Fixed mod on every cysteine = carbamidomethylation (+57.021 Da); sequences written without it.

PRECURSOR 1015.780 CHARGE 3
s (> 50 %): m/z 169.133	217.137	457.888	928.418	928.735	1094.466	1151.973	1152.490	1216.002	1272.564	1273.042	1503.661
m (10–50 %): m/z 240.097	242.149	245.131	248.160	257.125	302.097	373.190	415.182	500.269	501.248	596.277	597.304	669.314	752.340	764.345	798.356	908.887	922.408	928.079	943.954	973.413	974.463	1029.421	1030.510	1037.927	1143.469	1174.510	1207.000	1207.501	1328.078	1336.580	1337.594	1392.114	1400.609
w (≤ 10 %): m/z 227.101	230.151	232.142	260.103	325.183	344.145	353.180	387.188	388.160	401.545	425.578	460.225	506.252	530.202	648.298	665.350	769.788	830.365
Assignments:
y2 248.16
y4 506.25
y5 669.31
y6 798.36
y14^2 908.89
y15^2 973.41
y16^2 1037.93
y17^2 1094.47
y18^2 1151.97
y19^2 1216.00
y20^2 1272.56
y21^2 1336.58
y22^2 1400.61
b2 245.13
b3 373.19
b4 501.25
y2-H2O 230.15
y16-NH3^2 1029.42
y18-NH3^2 1143.47
y19-H2O^2 1207.00
y19-NH3^2 1207.50
y21-NH3^2 1328.08
y22-NH3^2 1392.11
b5-NH3 597.30
b12-NH3^2 764.35
a2 217.14
int QL 242.15
int QQ 257.13
Candidate: LMQQLQDLEECREELDTDEYEETK isolated at M+1
Assignment confidence: probable
Modified residues: only the fixed ones
Monoisotopic mass: 3043.3274 Da
Source protein: Protein LZIC (LZIC, Q8WZA0)
Location: 23-46
Protein's organism: Homo sapiens
Measured neutral mass: 3044.318 Da (M+1 peak)

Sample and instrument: Taxonomy: Homo sapiens. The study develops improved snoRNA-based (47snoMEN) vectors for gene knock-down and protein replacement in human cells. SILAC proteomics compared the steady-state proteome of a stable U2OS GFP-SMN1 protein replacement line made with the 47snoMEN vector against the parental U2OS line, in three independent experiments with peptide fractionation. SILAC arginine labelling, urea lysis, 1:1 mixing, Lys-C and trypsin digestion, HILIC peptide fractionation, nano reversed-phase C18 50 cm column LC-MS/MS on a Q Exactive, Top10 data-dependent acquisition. Experimental condition: strain: U2OS; material: whole cell lysate; method: SILAC (light vs heavy arginine), Q Exactive Top10 DDA. enzyme=trypsin. Fragmentation was done with HCD.